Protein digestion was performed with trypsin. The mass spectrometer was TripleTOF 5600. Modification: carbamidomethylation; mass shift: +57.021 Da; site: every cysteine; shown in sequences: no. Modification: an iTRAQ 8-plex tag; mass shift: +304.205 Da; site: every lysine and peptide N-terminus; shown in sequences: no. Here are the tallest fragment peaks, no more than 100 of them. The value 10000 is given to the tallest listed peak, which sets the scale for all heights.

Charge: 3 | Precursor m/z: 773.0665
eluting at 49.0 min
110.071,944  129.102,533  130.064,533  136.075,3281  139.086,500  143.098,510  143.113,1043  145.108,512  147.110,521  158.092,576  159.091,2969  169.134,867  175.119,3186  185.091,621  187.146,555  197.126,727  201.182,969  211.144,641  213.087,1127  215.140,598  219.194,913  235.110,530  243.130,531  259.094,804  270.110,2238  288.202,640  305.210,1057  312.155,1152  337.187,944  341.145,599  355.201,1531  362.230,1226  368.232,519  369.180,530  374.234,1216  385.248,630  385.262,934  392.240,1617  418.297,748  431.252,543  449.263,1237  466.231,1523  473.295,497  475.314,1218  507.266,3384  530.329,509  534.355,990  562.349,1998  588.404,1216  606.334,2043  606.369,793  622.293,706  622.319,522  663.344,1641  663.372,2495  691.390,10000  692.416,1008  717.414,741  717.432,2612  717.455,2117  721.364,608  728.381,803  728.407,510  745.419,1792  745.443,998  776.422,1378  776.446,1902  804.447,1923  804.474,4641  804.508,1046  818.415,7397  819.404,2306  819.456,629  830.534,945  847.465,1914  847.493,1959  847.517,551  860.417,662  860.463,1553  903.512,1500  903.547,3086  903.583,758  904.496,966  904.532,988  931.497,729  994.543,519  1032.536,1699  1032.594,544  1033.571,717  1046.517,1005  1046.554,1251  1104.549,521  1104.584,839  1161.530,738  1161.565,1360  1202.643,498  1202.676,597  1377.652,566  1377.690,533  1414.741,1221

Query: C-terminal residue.
Arginine, R.

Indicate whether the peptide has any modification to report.
The answer is no.

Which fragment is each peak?
175.119 (y1), 288.202 (y2), 530.329 (y4), 745.419 (y6), 860.463 (y7), 1046.517 (y8), 1161.565 (y9), 392.240 (b1), 158.092 (y1-NH3), 728.381 (y6-NH3), 819.404 (y13-H2O++), 473.295 (b2-H2O), 136.075 (immonium Y), 159.091 (immonium W), 305.210 (intact tag)

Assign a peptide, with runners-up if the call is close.
SVNGLAFYDWDNTELIR, probability 99%

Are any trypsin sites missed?
It has none.